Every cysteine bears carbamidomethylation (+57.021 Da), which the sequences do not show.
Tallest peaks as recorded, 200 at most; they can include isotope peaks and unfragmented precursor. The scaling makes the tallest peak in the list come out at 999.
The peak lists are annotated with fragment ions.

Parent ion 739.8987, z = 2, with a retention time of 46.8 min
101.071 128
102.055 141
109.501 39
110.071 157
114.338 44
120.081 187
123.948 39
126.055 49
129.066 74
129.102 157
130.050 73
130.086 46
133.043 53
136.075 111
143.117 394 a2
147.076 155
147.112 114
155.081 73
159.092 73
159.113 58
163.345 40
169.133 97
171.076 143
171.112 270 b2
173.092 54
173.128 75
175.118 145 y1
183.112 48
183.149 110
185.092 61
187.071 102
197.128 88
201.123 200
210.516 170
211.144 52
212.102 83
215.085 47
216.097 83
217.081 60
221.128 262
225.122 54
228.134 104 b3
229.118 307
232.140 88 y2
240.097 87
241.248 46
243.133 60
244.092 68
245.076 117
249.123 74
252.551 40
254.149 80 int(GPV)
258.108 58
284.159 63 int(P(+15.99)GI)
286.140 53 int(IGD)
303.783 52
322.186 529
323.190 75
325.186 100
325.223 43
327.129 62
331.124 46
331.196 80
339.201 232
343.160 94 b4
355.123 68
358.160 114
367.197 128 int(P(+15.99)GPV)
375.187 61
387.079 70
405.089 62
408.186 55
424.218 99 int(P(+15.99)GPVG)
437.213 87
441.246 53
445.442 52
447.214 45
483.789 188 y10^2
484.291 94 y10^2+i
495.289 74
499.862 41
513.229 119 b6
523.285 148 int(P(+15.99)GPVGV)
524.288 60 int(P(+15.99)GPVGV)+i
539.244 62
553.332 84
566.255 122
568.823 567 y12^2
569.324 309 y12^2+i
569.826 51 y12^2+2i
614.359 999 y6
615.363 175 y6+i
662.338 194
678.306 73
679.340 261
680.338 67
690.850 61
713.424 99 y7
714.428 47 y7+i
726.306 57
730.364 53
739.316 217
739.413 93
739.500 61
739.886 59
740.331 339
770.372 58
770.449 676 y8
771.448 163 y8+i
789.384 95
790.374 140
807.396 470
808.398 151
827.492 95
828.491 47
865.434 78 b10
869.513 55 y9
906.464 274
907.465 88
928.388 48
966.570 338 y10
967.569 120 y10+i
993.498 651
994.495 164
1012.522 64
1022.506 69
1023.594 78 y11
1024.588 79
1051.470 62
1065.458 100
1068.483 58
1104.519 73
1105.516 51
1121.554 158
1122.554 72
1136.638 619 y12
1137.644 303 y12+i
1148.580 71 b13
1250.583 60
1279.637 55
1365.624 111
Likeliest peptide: GIGDP(+15.99)GPVGVP(+15.99)GIVGR (0.75); else something unlisted (0.25)
Measured neutral mass: 1477.783 Da

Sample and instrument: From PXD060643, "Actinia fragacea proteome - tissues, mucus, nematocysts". Sample from Actinia fragacea. Sample conditions: extract: SDT buffer protein extract, trypsin digest. Proteins were subjected to digestion with trypsin. The peptide ions were fragmented by HCD; the mass spectrometer was Q Exactive HF.